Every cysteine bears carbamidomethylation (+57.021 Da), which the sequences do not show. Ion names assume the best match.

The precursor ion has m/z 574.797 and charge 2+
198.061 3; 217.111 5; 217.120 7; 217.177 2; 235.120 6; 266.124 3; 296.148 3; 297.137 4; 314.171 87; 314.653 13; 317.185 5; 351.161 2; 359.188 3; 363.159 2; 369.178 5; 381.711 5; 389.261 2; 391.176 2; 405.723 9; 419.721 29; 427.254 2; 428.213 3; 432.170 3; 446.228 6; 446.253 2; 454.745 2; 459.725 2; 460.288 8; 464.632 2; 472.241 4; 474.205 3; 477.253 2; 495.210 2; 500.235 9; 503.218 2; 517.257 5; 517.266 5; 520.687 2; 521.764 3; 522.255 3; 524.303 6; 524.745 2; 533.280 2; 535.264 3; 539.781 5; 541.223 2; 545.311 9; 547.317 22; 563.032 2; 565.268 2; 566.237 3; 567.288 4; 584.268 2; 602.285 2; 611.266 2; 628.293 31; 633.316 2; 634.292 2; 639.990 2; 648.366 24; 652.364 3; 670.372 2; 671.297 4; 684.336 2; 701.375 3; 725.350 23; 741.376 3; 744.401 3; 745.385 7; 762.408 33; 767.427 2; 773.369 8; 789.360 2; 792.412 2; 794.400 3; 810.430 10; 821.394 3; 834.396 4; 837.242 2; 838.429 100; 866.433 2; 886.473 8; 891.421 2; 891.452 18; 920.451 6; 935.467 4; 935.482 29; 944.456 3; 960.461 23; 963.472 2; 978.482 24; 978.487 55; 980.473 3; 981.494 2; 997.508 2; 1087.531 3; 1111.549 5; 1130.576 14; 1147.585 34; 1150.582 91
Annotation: 460.288: y4, 547.317: y5 +S, 648.366: y6 +T, 762.408: y7 +N, 381.711: y7^2, 891.452: y8 +E, 446.228: y8^2, 978.487: y9 +S, 602.285: b6, 744.401: y7-H2O, 745.385: y7-NH3, 960.461: y9-H2O, 369.178: b4-H2O, 584.268: b6-H2O, 671.297: b7-H2O, 432.170: internal SENT
Candidates:
  AVSENTSATLR: very high, 99%
Calculated mass: 1147.5833 Da
Explained intensity: 23%
Peptide ends: one end was not made by the enzyme
Order not fixed by the main ion series: A1-V2, A8-R11

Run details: The sample derives from Akkermansia muciniphila ATCC BAA-835. Sample conditions: strain: ATCC BAA-835; treatment: monoculture; medium: BHI base medium; material: cell pellet; time: 24 h. The digestion used trypsin. The experiment used timsTOF Pro as its mass spectrometer.